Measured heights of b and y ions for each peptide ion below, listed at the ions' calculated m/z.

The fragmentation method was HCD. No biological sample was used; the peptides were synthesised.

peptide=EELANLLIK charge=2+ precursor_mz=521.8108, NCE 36
147.113;43 = y1,
259.092;31 = b2,
260.197;47 = y2,
372.177;2 = b3,
373.281;29 = y3,
392.768;2 = y7^2+,
486.365;23 = y4,
600.408;50 = y5,
670.341;1 = b6,
671.445;100 = y6,
784.529;43 = y7,
913.572;3 = y8

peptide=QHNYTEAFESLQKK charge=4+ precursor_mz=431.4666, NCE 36
147.113;100 = y1,
266.125;45 = b2,
275.208;66 = y2,
380.168;54 = b3,
403.266;12 = y3,
440.250;13 = y7^2+,
516.350;27 = y4,
603.382;95 = y5,
732.425;73 = y6,
879.493;33 = y7

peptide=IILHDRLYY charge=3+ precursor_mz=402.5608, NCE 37
182.081;44 = y1,
227.175;12 = b2,
345.145;9 = y2,
374.727;9 = b6^2+,
433.711;100 = y6^2+,
490.253;10 = y7^2+,
614.330;38 = y4,
729.357;90 = y5,
748.446;8 = b6,
866.416;96 = y6,
979.500;26 = y7

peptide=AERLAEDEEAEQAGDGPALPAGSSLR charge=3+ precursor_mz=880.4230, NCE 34
175.119;21 = y1,
201.087;13 = b2,
344.193;9 = y7^2+,
375.235;5 = y3,
519.289;5 = y5,
522.236;5 = b9^2+,
590.326;6 = y6,
622.276;5 = b11^2+,
670.352;12 = b6,
687.378;100 = y7,
721.823;5 = b13^2+,
785.379;16 = b7,
800.462;10 = y8,
914.421;12 = b8,
968.552;21 = y10,
1025.574;27 = y11,
1043.464;19 = b9,
1114.501;12 = b10,
1140.601;9 = y12,
1197.622;17 = y13,
1243.544;15 = b11,
1268.659;6 = y14,
1371.602;8 = b12,
1614.688;6 = b15

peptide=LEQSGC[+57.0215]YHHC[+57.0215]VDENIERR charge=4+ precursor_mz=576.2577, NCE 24
166.114;5 = y2^2+,
175.119;2 = y1,
243.134;44 = b2,
331.220;2 = y2,
344.198;2 = y5^2+,
371.193;6 = b3,
408.720;7 = y6^2+,
443.211;1 = y10^3+,
458.225;2 = b4,
488.897;1 = y11^3+,
515.767;1 = y8^2+,
543.251;1 = y12^3+,
595.783;2 = y9^2+,
596.595;2 = y13^3+,
615.602;22 = y14^3+,
644.613;75 = y15^3+,
664.312;7 = y10^2+,
675.277;1 = b6,
687.299;100 = y16^3+,
730.313;32 = y17^3+,
732.842;3 = y11^2+,
743.796;1 = b12^2+,
814.373;3 = y12^2+,
865.338;1 = b14^2+,
894.389;1 = y13^2+,
922.899;3 = y14^2+,
966.415;4 = y15^2+,
975.399;1 = b8

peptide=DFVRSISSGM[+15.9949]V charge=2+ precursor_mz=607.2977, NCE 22
118.086;8 = y1,
263.103;20 = b2,
265.122;29 = y2,
322.143;25 = y3,
359.698;1 = b6^2+,
362.171;7 = b3,
403.214;1 = b7^2+,
409.175;27 = y4,
446.730;1 = b8^2+,
475.241;25 = b9^2+,
476.250;6 = y9^2+,
496.207;44 = y5,
518.272;14 = b4,
548.758;100 = b10^2+,
549.784;1 = y10^2+,
605.304;4 = b5,
609.291;3 = y6,
696.323;6 = y7,
718.388;54 = b6,
805.420;28 = b7,
852.424;10 = y8,
892.452;16 = b8,
949.474;36 = b9,
951.493;7 = y9,
1096.509;17 = b10

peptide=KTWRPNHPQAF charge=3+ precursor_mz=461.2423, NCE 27
166.086;100 = y1,
237.123;34 = y2,
462.235;22 = y4,
509.272;8 = b8^2+,
573.302;54 = b9^2+,
608.820;27 = b10^2+,
920.485;12 = b7

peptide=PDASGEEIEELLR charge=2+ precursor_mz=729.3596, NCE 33
175.119;24 = y1,
213.087;100 = b2,
284.124;55 = b3,
288.203;9 = y2,
371.156;18 = b4,
401.287;13 = y3,
428.178;5 = b5,
530.330;17 = y4,
557.220;9 = b6,
659.372;28 = y5,
686.263;8 = b7,
772.456;30 = y6,
799.347;3 = b8,
901.499;33 = y7,
928.389;2 = b9,
1030.542;17 = y8,
1087.563;51 = y9,
1170.516;2 = b11,
1174.595;49 = y10,
1245.632;43 = y11,
1360.659;40 = y12

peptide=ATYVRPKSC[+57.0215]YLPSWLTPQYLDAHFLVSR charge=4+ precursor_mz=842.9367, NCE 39
173.092;30 = b2,
175.119;37 = y1,
262.151;25 = y2,
277.161;5 = y7^3+,
336.155;10 = b3,
361.219;23 = y3,
379.719;13 = y6^2+,
415.238;7 = y7^2+,
435.224;6 = b4,
472.751;6 = y8^2+,
474.303;39 = y4,
529.293;5 = y9^2+,
532.271;5 = b9^2+,
591.325;51 = b5,
610.825;11 = y10^2+,
613.803;6 = b10^2+,
621.372;57 = y5,
670.345;7 = b11^2+,
674.854;6 = y11^2+,
723.380;50 = y12^2+,
758.431;39 = y6,
762.387;6 = b13^2+,
773.904;16 = y13^2+,
816.473;12 = b7,
829.468;97 = y7,
903.505;5 = b8,
944.495;59 = y8,
1015.528;4 = y17^2+,
1057.579;45 = y9,
1220.642;48 = y10,
1226.599;12 = b10,
1339.683;18 = b11,
1348.701;14 = y11,
1445.754;100 = y12,
1546.801;19 = y13,
1659.885;7 = y14

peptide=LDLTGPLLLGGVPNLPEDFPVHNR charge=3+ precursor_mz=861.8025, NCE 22
175.119;1 = y1,
229.118;14 = b2,
289.162;3 = y2,
311.675;3 = y5^2+,
342.202;15 = b3,
385.209;6 = y6^2+,
426.221;3 = y3,
442.722;1 = y7^2+,
443.250;26 = b4,
500.271;19 = b5,
525.289;1 = y4,
555.770;25 = y9^2+,
597.324;2 = b6,
612.312;3 = y10^2+,
622.342;7 = y5,
710.408;11 = b7,
717.860;56 = y12^2+,
767.394;6 = y13^2+,
769.410;5 = y6,
795.905;24 = y14^2+,
823.492;26 = b8,
824.416;100 = y15^2+,
880.958;75 = y16^2+,
884.437;2 = y7,
936.576;21 = b9,
937.500;20 = y17^2+,
993.598;4 = b10,
994.042;2 = y18^2+,
1013.480;2 = y8,
1042.568;45 = y19^2+,
1050.619;3 = b11,
1071.079;45 = y20^2+,
1110.533;16 = y9,
1121.603;22 = y21^2+,
1149.688;10 = b12,
1178.145;6 = y22^2+,
1223.617;1 = y10,
1235.658;3 = y23^2+,
1360.783;2 = b14,
1434.712;5 = y12,
1473.868;4 = b15

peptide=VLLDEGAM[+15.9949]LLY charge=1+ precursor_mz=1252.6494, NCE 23
213.160;1 = b2,
295.165;1 = y2,
326.244;1 = b3,
408.249;1 = y3,
441.271;1 = b4,
555.285;7 = y4,
570.313;2 = b5,
626.322;2 = y5,
627.335;2 = b6,
683.343;5 = y6,
698.372;13 = b7,
812.386;7 = y7,
845.407;42 = b8,
927.413;7 = y8,
958.491;88 = b9,
1040.497;7 = y9,
1071.575;100 = b10,
1153.581;1 = y10

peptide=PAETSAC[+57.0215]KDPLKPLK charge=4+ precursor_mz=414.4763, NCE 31
147.113;31 = y1,
169.097;31 = b2,
179.128;11 = y3^2+,
243.176;1 = y4^2+,
260.197;13 = y2,
298.140;24 = b3,
299.718;1 = y5^2+,
348.244;100 = y6^2+,
357.250;82 = y3,
366.883;2 = y9^3+,
390.562;3 = y10^3+,
399.187;15 = b4,
405.758;2 = y7^2+,
419.573;3 = y11^3+,
453.255;3 = y12^3+,
465.903;3 = b13^3+,
469.805;6 = y8^2+,
480.708;78 = b9^2+,
485.345;29 = y4,
486.219;9 = b5,
496.269;1 = y13^3+,
503.597;2 = b14^3+,
519.948;6 = y14^3+,
529.235;15 = b10^2+,
549.821;20 = y9^2+,
557.257;4 = b6,
585.339;11 = y10^2+,
598.429;16 = y5,
628.855;10 = y11^2+,
649.824;1 = b12^2+,
679.379;21 = y12^2+,
695.481;18 = y6,
717.287;4 = b7,
743.900;2 = y13^2+,
810.508;7 = y7,
938.603;2 = y8,
960.409;7 = b9,
1170.546;1 = b11

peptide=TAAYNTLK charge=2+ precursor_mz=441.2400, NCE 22
147.113;2 = y1,
173.092;60 = b2,
244.129;9 = b3,
260.197;1 = y2,
319.679;1 = y5^2+,
355.198;3 = y6^2+,
361.245;1 = y3,
390.716;4 = y7^2+,
407.193;1 = b4,
475.287;5 = y4,
521.235;1 = b5,
622.283;1 = b6,
638.351;20 = y5,
709.388;100 = y6,
735.367;1 = b7,
780.425;12 = y7

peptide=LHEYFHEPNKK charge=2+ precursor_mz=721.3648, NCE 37
147.113;9 = y1,
251.150;100 = b2,
275.208;13 = y2,
380.193;45 = b3,
389.251;7 = y3,
486.303;67 = y4,
543.256;8 = b4,
615.346;8 = y5,
664.823;10 = y10^2+,
690.325;9 = b5,
752.405;13 = y6,
827.383;8 = b6,
899.473;8 = y7,
956.426;6 = b7,
1062.537;17 = y8,
1191.579;19 = y9